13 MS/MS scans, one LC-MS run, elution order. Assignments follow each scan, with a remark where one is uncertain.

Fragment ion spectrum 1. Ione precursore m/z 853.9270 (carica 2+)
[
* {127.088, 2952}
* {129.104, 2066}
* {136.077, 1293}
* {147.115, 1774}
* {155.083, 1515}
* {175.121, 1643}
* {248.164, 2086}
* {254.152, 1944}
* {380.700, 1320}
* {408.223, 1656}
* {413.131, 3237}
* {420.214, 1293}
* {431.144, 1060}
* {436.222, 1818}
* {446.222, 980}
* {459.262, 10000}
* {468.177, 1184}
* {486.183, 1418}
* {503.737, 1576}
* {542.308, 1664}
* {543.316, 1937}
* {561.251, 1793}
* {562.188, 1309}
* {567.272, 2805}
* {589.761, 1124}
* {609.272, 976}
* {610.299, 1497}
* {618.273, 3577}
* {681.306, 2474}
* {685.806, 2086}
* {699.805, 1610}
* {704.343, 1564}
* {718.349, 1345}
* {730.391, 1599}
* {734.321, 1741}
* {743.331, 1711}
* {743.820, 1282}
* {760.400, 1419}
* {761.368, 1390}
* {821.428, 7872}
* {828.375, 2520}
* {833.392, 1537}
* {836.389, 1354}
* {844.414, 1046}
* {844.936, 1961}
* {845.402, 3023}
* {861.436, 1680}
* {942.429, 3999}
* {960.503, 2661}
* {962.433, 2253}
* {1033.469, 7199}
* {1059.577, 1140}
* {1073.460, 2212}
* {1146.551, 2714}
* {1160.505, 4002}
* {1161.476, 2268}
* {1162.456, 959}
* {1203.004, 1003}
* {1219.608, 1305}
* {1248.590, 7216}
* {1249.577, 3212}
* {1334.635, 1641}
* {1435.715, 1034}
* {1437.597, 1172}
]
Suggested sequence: GTLTDC(+57.02)VVMRDPNTK, very high, 99%
Chemical formula: C69H119N21O25S2
Theoretical neutral mass: 1705.8127 Da
Matched intensity: 29%
Backbone bonds with an ion: 10 of 14
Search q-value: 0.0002
Precursor neutral mass: 1705.839 Da
Peptide ends: one end was not made by the enzyme
Explained peaks: 459.26: y_4, 1248.59: b_11, 845.40: precursor-NH3^2+, 960.50: y_8, 248.16: y_2, 129.10: y_1-H2O, 254.15: b_3-H2O, 147.12: y_1, 861.44: y_7, 1334.64: y_11, 730.39: y_6, 610.30: y_10^2+, 718.35: y_12^2+, 1219.61: y_10, 1059.58: y_9, 844.41: y_7-NH3

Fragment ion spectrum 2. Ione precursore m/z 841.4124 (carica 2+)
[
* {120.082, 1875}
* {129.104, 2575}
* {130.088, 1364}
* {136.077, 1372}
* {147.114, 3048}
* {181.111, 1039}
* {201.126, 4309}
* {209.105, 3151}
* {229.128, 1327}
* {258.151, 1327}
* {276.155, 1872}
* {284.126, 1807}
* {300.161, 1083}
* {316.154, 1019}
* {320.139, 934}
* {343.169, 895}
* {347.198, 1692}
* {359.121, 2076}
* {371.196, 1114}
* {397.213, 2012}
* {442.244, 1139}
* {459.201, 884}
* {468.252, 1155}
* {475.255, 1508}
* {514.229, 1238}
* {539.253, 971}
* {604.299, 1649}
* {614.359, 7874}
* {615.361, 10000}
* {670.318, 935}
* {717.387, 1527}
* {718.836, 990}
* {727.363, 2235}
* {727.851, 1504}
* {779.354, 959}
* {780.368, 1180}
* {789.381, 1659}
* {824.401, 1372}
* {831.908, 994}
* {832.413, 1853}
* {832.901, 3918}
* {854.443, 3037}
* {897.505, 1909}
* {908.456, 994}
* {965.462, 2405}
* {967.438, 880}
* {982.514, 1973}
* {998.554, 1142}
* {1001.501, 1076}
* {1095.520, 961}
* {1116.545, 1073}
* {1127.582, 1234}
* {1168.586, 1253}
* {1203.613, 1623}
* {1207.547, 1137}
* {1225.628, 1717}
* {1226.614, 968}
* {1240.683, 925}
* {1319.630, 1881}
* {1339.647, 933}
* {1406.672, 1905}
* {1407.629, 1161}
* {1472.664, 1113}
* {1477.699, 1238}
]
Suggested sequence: DINNGWQHLEQAEK, very high, 99%
Chemical formula: C72H108N22O25
Theoretical neutral mass: 1680.7856 Da
Matched intensity: 42%
Backbone bonds with an ion: 12 of 13
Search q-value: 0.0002
Precursor neutral mass: 1680.810 Da
Peptide ends: one end was not made by the enzyme
Explained peaks: 201.13: a_2, 832.90: precursor-NH3^2+, 147.11: y_1, 854.44: y_7, 129.10: y_1-H2O, 965.46: y_8-NH3, 727.36: y_12^2+, 982.51: y_8, 1406.67: b_12, 276.16: y_2, 832.41: precursor-H2O^2+, 1225.63: y_10, 347.20: y_3, 604.30: y_5, 717.39: y_6, 475.26: y_4, 130.09: y_1-NH3, 258.15: y_2-H2O, 1168.59: y_9, 514.23: b_5, 1207.55: b_10, 371.20: LEQ internal, 718.84: y_12-NH3^2+, 670.32: y_11^2+, 1339.65: y_11, 343.17: b_3

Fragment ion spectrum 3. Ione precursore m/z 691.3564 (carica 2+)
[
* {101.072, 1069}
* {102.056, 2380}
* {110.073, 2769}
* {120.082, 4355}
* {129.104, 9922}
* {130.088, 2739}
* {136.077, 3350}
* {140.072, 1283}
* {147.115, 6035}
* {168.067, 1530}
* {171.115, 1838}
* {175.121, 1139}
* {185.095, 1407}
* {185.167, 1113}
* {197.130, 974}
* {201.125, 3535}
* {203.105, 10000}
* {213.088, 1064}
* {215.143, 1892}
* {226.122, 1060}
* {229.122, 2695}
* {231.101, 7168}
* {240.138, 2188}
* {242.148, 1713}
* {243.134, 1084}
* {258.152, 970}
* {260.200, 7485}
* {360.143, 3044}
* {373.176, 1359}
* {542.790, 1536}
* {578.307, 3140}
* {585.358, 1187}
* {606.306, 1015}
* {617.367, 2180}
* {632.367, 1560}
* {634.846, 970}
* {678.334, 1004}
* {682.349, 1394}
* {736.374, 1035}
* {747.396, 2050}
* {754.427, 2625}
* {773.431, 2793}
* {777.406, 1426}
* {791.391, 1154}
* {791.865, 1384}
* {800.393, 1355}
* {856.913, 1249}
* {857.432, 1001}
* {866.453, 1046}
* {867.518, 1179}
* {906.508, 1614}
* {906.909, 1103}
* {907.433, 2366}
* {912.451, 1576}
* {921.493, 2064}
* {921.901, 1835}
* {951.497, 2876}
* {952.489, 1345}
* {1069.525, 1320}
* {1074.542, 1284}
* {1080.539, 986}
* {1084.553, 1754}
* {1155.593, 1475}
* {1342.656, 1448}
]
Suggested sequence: LGAAYEVLSDSEK, high, 85%
Chemical formula: C60H96N14O23
Theoretical neutral mass: 1380.6773 Da
Matched intensity: 25%
Backbone bonds with an ion: 6 of 12
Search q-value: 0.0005
Precursor neutral mass: 1380.698 Da
Peptide ends: one end was not made by the enzyme
Explained peaks: 129.10: y_1-H2O, 147.12: y_1, 136.08: Imm-Y, 130.09: y_1-NH3, 102.06: Imm-E, 171.12: b_2, 242.15: b_3, 777.41: y_7, 682.35: precursor-H2O^2+, 1069.53: y_9, 606.31: y_11^2+, 678.33: y_6, 258.15: y_2-H2O

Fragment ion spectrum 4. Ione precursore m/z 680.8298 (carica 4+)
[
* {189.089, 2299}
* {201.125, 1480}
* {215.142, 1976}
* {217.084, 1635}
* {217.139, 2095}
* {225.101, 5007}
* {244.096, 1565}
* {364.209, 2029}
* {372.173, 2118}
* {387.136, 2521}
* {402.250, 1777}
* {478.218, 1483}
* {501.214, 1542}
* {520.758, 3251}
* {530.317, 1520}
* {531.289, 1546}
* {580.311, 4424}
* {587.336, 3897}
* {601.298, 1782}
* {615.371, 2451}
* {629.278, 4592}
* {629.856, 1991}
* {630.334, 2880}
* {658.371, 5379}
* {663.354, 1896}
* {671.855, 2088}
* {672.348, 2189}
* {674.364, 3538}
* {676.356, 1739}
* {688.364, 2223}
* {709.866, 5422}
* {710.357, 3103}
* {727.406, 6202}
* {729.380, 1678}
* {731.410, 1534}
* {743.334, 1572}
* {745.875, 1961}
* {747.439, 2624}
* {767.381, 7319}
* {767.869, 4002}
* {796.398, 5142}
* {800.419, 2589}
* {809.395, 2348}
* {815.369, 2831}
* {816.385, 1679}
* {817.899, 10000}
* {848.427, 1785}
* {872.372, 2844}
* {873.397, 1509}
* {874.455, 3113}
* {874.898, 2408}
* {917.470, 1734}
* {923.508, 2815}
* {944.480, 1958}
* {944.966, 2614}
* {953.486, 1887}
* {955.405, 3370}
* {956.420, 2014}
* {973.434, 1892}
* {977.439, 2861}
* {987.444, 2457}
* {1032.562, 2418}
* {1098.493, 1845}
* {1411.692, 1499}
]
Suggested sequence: SHFEQWGTLTDC(+57.02)VVMRDPNTK(+43.01)R, high, 85%
Chemical formula: C115H178N36O37S2
Theoretical neutral mass: 2719.2595 Da
Matched intensity: 42%
Backbone bonds with an ion: 13 of 21
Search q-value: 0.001
Precursor neutral mass: 2719.290 Da
Explained peaks: 817.90: y_13^2+, 767.38: y_12^2+, 709.87: y_11^2+, 658.37: y_5, 225.10: b_2, 629.28: b_5, 580.31: y_9^2+, 955.41: b_8-H2O, 874.46: y_14^2+, 872.37: b_7, 815.37: b_6, 944.97: y_16-NH3^2+, 809.40: y_13-NH3^2+, 372.17: b_3, 956.42: b_8-NH3, 629.86: y_10^2+, 944.48: y_16-H2O^2+, 973.43: b_8, 953.49: y_16^2+, 501.21: b_4, 478.22: b_8-H2O^2+

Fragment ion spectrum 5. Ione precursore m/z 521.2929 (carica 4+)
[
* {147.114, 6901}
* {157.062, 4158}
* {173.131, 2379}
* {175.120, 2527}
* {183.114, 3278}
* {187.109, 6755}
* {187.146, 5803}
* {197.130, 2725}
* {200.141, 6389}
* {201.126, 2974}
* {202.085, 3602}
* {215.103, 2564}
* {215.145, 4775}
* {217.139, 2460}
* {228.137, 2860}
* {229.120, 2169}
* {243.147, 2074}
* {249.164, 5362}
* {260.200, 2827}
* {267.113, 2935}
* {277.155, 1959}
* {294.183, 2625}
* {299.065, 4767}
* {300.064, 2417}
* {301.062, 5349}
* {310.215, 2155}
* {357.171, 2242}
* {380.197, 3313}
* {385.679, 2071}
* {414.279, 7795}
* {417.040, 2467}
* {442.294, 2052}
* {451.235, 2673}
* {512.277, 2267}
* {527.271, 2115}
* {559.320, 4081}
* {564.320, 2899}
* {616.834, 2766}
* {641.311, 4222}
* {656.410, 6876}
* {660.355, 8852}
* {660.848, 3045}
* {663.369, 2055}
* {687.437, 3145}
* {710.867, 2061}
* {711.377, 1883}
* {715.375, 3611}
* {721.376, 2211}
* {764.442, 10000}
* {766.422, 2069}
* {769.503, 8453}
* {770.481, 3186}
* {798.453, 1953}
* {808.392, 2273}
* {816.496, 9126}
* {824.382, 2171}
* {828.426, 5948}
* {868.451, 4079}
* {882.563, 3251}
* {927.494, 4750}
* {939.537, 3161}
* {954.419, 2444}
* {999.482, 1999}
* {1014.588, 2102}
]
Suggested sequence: SNFNHLQVEMILNKPGLK, high, 90%
Chemical formula: C93H152N26O26S
Theoretical neutral mass: 2081.1092 Da
Matched intensity: 19%
Backbone bonds with an ion: 8 of 17
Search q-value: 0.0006
Precursor neutral mass: 2081.142 Da
Peptide ends: one end was not made by the enzyme
Explained peaks: 769.50: y_7, 414.28: y_4, 147.11: y_1, 656.41: y_6, 202.09: b_2, 882.56: y_8, 260.20: y_2, 357.17: b_6^2+, 824.38: b_7-NH3

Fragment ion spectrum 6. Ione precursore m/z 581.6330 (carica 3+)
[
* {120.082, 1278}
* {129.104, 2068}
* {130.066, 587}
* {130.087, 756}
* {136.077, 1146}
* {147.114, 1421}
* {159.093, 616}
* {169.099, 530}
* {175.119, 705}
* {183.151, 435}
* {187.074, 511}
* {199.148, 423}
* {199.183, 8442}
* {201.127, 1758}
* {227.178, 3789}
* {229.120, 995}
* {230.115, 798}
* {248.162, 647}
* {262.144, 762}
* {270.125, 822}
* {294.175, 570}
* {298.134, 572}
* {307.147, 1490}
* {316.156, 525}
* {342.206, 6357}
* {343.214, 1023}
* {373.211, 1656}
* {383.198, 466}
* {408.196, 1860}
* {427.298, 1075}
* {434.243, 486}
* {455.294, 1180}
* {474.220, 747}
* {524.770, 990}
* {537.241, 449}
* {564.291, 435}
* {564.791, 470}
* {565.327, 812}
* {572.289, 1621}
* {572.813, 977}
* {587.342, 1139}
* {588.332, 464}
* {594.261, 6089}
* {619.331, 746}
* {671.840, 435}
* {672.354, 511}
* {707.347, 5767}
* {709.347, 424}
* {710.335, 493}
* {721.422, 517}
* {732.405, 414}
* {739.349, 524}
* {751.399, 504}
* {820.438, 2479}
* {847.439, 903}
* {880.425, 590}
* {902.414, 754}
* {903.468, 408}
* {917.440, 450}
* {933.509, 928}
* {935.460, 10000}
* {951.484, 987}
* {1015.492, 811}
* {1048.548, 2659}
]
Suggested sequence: EGLTDVILYHQPDDK, high, 90%
Chemical formula: C77H119N19O27
Theoretical neutral mass: 1741.8523 Da
Matched intensity: 12%
Backbone bonds with an ion: 9 of 14
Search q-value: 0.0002
Precursor neutral mass: 1741.877 Da
Peptide ends: one end was not made by the enzyme
Explained peaks: 129.10: y_1-H2O, 147.11: y_1, 136.08: Imm-Y, 1015.49: y_8, 262.14: y_2, 130.09: y_1-NH3, 902.41: y_7, 474.22: y_4, 739.35: y_6, 187.07: b_2, 564.79: y_9^2+, 383.20: b_4-H2O, 671.84: y_11^2+

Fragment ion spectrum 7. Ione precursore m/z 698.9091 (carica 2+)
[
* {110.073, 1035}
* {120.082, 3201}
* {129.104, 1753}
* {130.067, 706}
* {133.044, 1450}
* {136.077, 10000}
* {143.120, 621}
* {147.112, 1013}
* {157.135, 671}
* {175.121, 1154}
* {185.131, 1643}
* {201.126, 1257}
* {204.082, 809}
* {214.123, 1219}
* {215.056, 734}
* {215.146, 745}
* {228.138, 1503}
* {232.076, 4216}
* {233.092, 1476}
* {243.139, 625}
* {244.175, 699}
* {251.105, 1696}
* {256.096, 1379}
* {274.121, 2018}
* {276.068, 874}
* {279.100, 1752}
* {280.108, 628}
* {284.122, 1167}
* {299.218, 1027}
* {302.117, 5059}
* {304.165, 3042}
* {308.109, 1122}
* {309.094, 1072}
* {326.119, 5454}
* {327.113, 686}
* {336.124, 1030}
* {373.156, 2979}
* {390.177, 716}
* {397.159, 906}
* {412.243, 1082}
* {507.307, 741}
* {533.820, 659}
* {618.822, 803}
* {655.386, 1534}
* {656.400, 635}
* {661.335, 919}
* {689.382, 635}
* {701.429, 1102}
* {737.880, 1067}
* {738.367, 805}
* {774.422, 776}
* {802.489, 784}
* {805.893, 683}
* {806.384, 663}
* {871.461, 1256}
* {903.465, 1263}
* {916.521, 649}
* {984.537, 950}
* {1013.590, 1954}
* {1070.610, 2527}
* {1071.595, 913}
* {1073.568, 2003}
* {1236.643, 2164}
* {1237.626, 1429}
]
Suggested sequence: VGGLGPNTSLAALAR, high, 90%
Chemical formula: C60H105N19O19
Theoretical neutral mass: 1395.7834 Da
Matched intensity: 12%
Backbone bonds with an ion: 7 of 14
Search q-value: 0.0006
Precursor neutral mass: 1395.804 Da
Peptide ends: one end was not made by the enzyme
Explained peaks: 1070.61: y_11, 1013.59: y_10, 129.10: a_2, 214.12: b_3, 175.12: y_1, 701.43: y_7, 802.49: y_8, 507.31: y_10^2+, 916.52: y_9

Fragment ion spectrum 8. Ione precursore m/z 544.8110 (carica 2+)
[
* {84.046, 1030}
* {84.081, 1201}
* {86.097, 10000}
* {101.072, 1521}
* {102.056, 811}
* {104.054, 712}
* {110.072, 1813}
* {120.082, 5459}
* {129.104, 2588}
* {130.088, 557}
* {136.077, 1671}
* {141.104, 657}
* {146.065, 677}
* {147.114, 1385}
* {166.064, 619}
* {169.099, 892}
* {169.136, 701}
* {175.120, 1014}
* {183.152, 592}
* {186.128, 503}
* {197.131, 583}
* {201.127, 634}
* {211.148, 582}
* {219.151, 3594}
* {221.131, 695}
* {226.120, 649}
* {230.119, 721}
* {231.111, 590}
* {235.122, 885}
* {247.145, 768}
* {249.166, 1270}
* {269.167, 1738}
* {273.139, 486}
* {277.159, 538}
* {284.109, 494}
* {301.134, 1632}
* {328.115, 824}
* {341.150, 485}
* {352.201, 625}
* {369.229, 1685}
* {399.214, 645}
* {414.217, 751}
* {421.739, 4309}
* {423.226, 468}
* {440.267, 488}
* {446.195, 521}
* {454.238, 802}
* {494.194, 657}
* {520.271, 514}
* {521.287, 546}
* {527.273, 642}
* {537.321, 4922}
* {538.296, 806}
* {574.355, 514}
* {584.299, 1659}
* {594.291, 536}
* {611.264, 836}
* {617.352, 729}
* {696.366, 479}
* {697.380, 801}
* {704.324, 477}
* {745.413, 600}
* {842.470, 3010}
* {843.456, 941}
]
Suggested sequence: VFPQDLLEK, high, 95%
Chemical formula: C51H81N11O15
Theoretical neutral mass: 1087.5914 Da
Matched intensity: 48%
Backbone bonds with an ion: 4 of 8
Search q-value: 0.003
Precursor neutral mass: 1087.607 Da
Peptide ends: one end was not made by the enzyme
Explained peaks: 86.10: Imm-L/I, 120.08: Imm-F, 421.74: y_7^2+, 219.15: a_2, 842.47: y_7, 129.10: y_1-H2O, 101.07: Imm-Q, 147.11: y_1, 84.08: Imm-K-NH3, 84.05: Imm-E-H2O, 102.06: Imm-E, 247.15: b_2, 617.35: y_5, 745.41: y_6, 130.09: y_1-NH3, 341.15: PQD internal, 696.37: PQDLLE internal

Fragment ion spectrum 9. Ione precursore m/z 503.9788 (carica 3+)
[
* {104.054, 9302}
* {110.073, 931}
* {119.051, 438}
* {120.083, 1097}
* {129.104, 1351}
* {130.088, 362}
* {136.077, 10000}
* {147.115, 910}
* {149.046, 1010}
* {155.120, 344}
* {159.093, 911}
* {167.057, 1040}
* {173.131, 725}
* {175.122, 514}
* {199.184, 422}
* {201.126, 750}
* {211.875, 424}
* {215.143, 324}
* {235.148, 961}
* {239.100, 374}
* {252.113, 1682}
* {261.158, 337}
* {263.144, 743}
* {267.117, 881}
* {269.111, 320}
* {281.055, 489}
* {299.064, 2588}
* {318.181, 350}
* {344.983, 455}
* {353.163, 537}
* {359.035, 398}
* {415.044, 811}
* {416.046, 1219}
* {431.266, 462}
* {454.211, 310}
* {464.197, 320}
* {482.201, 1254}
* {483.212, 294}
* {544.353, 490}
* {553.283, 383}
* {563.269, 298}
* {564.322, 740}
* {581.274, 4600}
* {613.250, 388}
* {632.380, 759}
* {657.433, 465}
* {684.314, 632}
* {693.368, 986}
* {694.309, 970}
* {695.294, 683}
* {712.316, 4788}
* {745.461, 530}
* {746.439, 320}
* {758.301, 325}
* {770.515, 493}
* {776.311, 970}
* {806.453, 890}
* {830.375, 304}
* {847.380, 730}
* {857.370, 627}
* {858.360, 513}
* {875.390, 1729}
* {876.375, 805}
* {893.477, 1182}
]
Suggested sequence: LTNPNTVIILIGNK, high, 90%
Chemical formula: C68H120N18O20
Theoretical neutral mass: 1508.8926 Da
Matched intensity: 8%
Backbone bonds with an ion: 8 of 13
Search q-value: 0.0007
Precursor neutral mass: 1508.915 Da
Peptide ends: one end was not made by the enzyme
Explained peaks: 129.10: y_1-H2O, 147.12: y_1, 770.52: y_7, 544.35: y_5, 657.43: y_6, 431.27: y_4, 130.09: y_1-NH3, 318.18: y_3, 261.16: y_2, 215.14: b_2

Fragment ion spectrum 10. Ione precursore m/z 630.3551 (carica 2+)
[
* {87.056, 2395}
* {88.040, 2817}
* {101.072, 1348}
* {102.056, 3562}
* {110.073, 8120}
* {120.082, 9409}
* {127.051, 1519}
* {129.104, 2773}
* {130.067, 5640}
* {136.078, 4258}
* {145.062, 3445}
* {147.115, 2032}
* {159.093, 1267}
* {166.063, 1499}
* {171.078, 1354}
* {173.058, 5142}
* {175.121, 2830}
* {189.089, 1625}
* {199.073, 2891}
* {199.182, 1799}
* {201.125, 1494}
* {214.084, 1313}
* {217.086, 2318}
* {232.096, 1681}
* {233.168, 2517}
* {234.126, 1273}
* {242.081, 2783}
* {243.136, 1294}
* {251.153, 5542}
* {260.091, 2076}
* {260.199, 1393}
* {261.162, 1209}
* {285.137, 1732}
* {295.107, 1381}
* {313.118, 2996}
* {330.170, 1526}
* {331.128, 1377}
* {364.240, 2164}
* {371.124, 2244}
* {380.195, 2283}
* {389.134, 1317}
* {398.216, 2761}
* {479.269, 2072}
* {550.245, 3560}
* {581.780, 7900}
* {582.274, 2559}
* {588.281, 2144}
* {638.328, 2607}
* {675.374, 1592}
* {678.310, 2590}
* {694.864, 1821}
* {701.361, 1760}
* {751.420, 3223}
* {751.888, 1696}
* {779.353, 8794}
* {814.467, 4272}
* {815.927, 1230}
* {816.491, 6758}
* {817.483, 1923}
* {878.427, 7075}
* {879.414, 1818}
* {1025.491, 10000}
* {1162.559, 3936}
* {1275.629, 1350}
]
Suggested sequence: ESNIGDLASILK, moderate, 75%
Precursor neutral mass: 1258.696 Da
Explained peaks: 816.49: y_8, 102.06: a_1, 313.12: b_3-H2O, 199.07: b_2-H2O, 88.04: Imm-D, 129.10: y_1-H2O, 87.06: Imm-N, 217.09: b_2, 147.12: y_1, 189.09: a_2, 260.20: y_2, 331.13: b_3

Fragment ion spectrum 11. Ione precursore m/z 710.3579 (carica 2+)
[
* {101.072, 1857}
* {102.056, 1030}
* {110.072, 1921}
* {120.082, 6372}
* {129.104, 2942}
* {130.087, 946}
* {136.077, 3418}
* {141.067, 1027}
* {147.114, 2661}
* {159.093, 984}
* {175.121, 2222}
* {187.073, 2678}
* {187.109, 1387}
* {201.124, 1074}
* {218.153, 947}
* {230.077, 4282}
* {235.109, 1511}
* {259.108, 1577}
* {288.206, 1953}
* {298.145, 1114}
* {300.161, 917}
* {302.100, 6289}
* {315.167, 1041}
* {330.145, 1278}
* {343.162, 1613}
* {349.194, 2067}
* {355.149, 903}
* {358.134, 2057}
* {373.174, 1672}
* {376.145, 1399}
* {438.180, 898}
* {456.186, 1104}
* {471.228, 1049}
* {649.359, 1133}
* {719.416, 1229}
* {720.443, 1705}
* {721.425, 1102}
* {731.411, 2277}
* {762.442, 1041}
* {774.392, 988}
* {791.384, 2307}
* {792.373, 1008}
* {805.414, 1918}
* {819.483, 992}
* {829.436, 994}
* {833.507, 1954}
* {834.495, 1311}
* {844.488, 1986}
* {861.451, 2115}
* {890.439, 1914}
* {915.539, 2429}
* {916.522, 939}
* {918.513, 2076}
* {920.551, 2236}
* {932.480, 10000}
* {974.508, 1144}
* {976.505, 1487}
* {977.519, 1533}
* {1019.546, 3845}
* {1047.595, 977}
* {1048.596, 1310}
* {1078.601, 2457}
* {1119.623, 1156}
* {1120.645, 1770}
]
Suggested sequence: ADDVTLDDLIMAK, high, 90%
Chemical formula: C60H102N14O23S
Theoretical neutral mass: 1418.6963 Da
Matched intensity: 22%
Backbone bonds with an ion: 8 of 12
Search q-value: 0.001
Precursor neutral mass: 1418.701 Da
Peptide ends: one end was not made by the enzyme
Explained peaks: 302.10: b_3, 1019.55: y_9, 129.10: y_1-H2O, 187.07: b_2, 147.11: y_1, 918.51: y_8, 349.19: y_3, 805.41: y_7, 201.12: y_2-NH3, 218.15: y_2, 130.09: y_1-NH3

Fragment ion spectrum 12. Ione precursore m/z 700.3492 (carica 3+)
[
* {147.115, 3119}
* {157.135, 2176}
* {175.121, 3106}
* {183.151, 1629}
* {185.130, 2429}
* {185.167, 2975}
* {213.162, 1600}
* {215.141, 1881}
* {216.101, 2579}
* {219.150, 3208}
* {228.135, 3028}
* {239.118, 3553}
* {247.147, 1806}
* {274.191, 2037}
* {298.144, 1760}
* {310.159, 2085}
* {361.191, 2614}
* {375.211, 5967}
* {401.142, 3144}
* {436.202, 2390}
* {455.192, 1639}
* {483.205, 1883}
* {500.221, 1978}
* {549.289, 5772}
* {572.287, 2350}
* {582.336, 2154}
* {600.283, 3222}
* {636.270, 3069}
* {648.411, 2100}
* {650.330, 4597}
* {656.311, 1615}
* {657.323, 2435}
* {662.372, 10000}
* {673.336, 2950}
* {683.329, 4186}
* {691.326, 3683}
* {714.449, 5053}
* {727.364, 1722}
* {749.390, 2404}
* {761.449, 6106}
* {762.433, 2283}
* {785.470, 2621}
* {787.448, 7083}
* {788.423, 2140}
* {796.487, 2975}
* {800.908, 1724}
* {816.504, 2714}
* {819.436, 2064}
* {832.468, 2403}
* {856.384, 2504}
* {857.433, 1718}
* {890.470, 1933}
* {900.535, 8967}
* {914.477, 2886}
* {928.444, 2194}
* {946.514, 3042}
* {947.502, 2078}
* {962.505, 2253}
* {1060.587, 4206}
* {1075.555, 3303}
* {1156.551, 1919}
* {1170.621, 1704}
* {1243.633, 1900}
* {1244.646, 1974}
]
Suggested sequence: VFNMSYNPAENAVLLC(+57.02)TR, very high, 99%
Chemical formula: C91H143N25O28S2
Theoretical neutral mass: 2097.9976 Da
Matched intensity: 25%
Backbone bonds with an ion: 11 of 17
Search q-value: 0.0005
Precursor neutral mass: 2098.026 Da
Peptide ends: one end was not made by the enzyme
Explained peaks: 662.37: y_5, 761.45: y_6, 549.29: y_4, 1075.56: y_9, 219.15: a_2, 175.12: y_1, 946.51: y_8, 361.19: b_3, 856.38: b_7, 832.47: y_7, 436.20: y_3, 247.15: b_2, 298.14: PAE internal

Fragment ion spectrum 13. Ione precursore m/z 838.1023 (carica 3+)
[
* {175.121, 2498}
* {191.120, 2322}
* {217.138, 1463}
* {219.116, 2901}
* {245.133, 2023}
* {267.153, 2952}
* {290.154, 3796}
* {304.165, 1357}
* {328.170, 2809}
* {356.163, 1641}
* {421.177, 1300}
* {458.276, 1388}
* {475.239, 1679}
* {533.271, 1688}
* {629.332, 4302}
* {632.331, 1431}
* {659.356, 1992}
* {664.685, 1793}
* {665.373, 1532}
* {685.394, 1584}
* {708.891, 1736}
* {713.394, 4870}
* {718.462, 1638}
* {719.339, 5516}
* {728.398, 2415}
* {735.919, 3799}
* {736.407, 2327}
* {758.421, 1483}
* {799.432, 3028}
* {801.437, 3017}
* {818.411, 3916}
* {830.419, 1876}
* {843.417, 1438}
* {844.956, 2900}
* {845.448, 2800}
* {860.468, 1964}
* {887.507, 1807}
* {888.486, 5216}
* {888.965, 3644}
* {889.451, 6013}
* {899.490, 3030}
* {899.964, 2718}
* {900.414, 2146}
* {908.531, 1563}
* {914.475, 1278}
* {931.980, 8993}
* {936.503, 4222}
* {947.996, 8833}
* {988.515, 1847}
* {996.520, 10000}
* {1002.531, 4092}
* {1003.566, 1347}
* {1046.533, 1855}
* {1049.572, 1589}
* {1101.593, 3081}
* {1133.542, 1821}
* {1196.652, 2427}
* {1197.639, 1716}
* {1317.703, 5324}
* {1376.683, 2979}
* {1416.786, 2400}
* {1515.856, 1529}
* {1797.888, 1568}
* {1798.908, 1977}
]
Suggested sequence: EPFFPPPEEFVFIHAVPVEER, very high, 99%
Chemical formula: C122H170N26O32
Theoretical neutral mass: 2511.2474 Da
Matched intensity: 26%
Backbone bonds with an ion: 10 of 20
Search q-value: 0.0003
Precursor neutral mass: 2511.285 Da
Peptide ends: one end was not made by the enzyme
Explained peaks: 996.52: y_17^2+, 948.00: y_16^2+, 713.39: y_12-NH3^2+, 629.33: y_5, 936.50: y_8, 799.43: y_7, 175.12: y_1, 1196.65: y_10, 728.40: y_6, 356.16: b_3-H2O, 1049.57: y_9, 304.17: y_2

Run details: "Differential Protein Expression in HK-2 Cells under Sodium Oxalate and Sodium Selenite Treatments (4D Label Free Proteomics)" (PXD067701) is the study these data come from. The sample analysed here came from Homo sapiens. Conditions of this sample: strain: HK-2; material: cells. Protease for the digest: trypsin. The instrument in this experiment was Q Exactive; ions were fragmented by HCD.